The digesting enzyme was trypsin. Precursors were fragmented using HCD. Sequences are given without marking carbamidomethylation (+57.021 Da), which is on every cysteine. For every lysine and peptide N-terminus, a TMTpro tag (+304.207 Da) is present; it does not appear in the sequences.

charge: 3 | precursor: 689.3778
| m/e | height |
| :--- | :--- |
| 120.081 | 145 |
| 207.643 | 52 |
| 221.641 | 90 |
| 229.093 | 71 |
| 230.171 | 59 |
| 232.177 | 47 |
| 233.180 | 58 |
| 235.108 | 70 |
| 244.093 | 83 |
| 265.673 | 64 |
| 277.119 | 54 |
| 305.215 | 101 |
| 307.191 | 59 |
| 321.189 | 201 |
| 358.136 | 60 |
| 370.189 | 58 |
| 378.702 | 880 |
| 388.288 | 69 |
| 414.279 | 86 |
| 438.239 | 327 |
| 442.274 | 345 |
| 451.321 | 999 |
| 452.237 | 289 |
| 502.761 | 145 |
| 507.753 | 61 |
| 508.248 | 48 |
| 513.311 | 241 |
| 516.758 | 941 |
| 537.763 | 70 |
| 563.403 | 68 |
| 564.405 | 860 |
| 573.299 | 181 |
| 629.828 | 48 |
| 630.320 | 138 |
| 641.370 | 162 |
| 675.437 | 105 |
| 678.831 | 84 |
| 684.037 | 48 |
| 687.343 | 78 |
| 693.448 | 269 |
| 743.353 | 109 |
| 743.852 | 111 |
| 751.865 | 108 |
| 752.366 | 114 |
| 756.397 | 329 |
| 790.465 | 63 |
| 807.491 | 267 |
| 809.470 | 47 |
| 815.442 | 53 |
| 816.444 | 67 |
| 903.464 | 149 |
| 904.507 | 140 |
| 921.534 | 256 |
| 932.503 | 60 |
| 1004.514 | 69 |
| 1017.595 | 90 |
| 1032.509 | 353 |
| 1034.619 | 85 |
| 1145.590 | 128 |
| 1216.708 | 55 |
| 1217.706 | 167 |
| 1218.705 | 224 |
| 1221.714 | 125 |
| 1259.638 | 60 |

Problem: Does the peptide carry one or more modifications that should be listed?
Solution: No, none to report.

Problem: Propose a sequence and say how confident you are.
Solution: HAQDFELNNELK
Estimated probability: 99%

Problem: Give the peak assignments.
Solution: 120.081 [imm. F], 221.641 [b1++], 229.093 [int(NN)], 244.093 [int(QD)], 277.119 [int(FE)], 305.215 [whole tag], 321.189 [b3++], 358.136 [int(NNE)], 370.189 [b4-NH3++], 378.702 [b4++], 414.279 [a1], 442.274 [b1], 451.321 [y1], 452.237 [b5++], 507.753 [b6-H2O++], 508.248 [b6-NH3++], 513.311 [b2], 516.758 [b6++], 564.405 [y2], 573.299 [b7++], 630.320 [b8++], 641.370 [b3], 675.437 [y3-H2O], 678.831 [b9-NH3++], 687.343 [b9++], 693.448 [y3], 743.353 [b10-NH3++], 743.852 [b10-NH3++ iso1], 751.865 [b10++], 752.366 [b10++ iso1], 756.397 [b4], 790.465 [y4-NH3], 807.491 [y4], 903.464 [b5], 904.507 [y5-NH3], 921.534 [y5], 1004.514 [a6], 1017.595 [y6-NH3], 1032.509 [b6], 1034.619 [y6], 1145.590 [b7], 1259.638 [b8]

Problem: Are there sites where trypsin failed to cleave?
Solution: The peptide contains none.

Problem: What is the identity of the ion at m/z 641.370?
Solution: m/z: 641.370 | Ion: b3 | Description: the first 3 residues (HAQ), charge 1+

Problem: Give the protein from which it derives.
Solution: Ras-specific guanine nucleotide-releasing factor 2 (Rasgrf2, P70392), residues 881 to 892.